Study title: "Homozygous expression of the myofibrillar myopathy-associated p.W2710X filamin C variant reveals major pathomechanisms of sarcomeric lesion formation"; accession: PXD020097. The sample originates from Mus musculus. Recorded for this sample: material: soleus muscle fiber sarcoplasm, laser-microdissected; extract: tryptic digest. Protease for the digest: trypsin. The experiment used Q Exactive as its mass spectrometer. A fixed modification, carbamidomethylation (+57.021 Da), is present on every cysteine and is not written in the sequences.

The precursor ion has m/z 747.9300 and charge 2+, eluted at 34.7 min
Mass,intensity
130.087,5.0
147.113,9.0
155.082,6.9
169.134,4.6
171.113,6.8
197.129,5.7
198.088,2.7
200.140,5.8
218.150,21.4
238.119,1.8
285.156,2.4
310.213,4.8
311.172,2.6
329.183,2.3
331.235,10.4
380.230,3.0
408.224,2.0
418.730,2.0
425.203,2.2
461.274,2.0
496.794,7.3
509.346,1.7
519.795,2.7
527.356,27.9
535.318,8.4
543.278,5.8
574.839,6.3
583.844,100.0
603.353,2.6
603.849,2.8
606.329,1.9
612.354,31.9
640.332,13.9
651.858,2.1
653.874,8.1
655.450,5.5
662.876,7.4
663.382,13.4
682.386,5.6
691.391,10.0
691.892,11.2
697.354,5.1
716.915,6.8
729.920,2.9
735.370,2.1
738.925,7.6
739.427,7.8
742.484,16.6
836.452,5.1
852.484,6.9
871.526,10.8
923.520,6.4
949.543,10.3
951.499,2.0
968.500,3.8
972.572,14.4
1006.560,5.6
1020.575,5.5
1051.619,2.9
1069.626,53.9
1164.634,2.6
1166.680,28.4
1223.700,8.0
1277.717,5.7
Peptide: IGTGPPTESKPVIAK
Chance of being right: 0.99
Close rivals: none
Molecular formula: C67H115N17O21
Share of listed intensity explained: 83%
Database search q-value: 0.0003
Protein match: Titin (Ttn, A2ASS6)
Protein positions: 20165-20179
Species: Mus musculus
Order not fixed by the main ion series: P11-V12
Ions assigned: 130.087 = y1-NH3, 147.113 = y1, 155.082 = internal GP, 169.134 = internal PV-CO, 171.113 = b2, 197.129 = internal PV, 200.140 = y2-H2O, 218.150 = y2, 310.213 = internal PVI, 311.172 = b4-H2O, 329.183 = b4, 331.235 = y3, 408.224 = b5-H2O, 425.203 = internal PPTE, 527.356 = y5, 535.318 = y10++, 543.278 = internal PTESK, 574.839 = y11-H2O++, 583.844 = y11++, 603.353 = y12-H2O++, 606.329 = b7-H2O, 612.354 = y12++, 640.332 = internal PPTESK, 653.874 = y13-H2O++, 655.450 = y6, 662.876 = y13++, 682.386 = y14-H2O++, 691.391 = y14++, 691.892 = y14++ iso1, 735.370 = b8-H2O, 738.925 = precursor-H2O++, 739.427 = precursor-H2O++ iso1, 742.484 = y7, 871.526 = y8, 968.500 = b10, 972.572 = y9, 1051.619 = y10-H2O, 1069.626 = y10, 1164.634 = b12, 1166.680 = y11, 1223.700 = y12, 1277.717 = b13